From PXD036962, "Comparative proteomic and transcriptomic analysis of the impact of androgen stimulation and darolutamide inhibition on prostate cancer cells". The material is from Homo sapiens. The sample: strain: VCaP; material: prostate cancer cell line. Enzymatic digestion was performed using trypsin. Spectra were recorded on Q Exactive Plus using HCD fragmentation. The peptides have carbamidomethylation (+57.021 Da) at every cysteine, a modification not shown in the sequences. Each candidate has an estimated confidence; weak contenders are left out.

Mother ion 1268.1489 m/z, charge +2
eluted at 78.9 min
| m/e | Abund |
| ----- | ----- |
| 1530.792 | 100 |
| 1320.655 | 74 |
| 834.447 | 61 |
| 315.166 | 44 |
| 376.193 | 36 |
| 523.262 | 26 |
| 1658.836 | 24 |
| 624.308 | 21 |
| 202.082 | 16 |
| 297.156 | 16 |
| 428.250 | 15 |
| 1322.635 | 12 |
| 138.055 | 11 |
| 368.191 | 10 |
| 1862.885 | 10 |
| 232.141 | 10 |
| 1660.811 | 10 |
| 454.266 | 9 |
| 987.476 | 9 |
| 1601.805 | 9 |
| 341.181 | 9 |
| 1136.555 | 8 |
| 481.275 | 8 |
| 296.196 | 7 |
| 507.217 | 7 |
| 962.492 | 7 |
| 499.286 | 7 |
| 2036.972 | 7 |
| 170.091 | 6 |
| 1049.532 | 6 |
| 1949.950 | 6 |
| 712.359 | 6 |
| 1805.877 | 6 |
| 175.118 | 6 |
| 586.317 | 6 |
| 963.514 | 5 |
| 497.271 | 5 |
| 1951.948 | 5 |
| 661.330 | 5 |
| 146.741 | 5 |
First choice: NSILASSGFGAPLPSSSQPLTFGSGR (99%)
Chemical formula: C111H175N31O37 | Calculated monoisotopic mass: 2534.2765 Da | Matched intensity: 81% | Bonds covered: 18 of 25 | Organism: Homo sapiens | Measured neutral mass: 2534.283 Da | Order not shown by the fragments: N1-S2, S7-F9, P12-L13, P14-S15, P19-L20, G23-S24
Identified fragments:
175.118,y1 +R
232.141,y2 +G
376.193,y4 +GS
523.262,y5 +F
624.308,y6 +T
834.447,y8 +PL
962.492,y9 +Q
1049.532,y10 +S
1136.555,y11 +S
1320.655,y13 +PS
1530.792,y15 +PL
1601.805,y16 +A
1658.836,y17 +G
1949.950,y20 +SGF
2036.972,y21 +S
202.082,b2 +NS
315.166,b3 +I
428.250,b4 +L
499.286,b5 +A
586.317,b6 +S
297.156,b3-H2O
481.275,b5-H2O
712.359,b8-H2O
987.476,b11-H2O